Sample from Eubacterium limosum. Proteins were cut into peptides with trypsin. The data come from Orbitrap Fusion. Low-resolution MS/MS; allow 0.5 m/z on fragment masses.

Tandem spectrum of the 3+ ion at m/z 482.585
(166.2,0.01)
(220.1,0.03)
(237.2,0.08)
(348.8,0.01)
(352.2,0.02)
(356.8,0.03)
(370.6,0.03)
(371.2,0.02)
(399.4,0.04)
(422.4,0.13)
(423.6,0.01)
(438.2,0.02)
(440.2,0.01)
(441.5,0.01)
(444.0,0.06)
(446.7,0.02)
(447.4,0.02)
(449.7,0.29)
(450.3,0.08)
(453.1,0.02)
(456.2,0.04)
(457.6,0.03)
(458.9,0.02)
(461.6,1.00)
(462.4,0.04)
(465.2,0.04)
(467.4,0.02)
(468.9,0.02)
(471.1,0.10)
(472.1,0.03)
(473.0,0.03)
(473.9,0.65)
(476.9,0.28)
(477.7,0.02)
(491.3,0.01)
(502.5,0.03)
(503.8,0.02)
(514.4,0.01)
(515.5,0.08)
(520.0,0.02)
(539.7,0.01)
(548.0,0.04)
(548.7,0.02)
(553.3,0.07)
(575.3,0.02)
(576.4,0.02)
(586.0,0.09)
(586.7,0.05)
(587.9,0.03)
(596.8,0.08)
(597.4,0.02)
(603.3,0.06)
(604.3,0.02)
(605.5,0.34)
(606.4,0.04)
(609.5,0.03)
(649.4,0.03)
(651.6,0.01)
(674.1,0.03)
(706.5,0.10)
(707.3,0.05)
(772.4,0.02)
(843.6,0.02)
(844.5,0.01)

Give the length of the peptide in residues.
12 residues.

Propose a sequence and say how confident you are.
- VHDNHHGFTLLR [99%]

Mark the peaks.
m/z 237.2: b2
m/z 399.4: b7^2+
m/z 422.4: y7^2+
m/z 449.7: y11^3+
m/z 473.0: b8^2+
m/z 476.9: precursor-18^3+
m/z 502.5: y4
m/z 548.0: y9^2+
m/z 603.3: b5
m/z 604.3: b5 13C
m/z 605.5: y10^2+
m/z 649.4: y5
m/z 674.1: y11^2+
m/z 706.5: y6
m/z 707.3: y6 13C

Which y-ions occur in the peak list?
y4, y5, y6, y7, y9, y10 and y11.

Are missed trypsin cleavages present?
None.

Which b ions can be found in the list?
b2, b5, b7 and b8.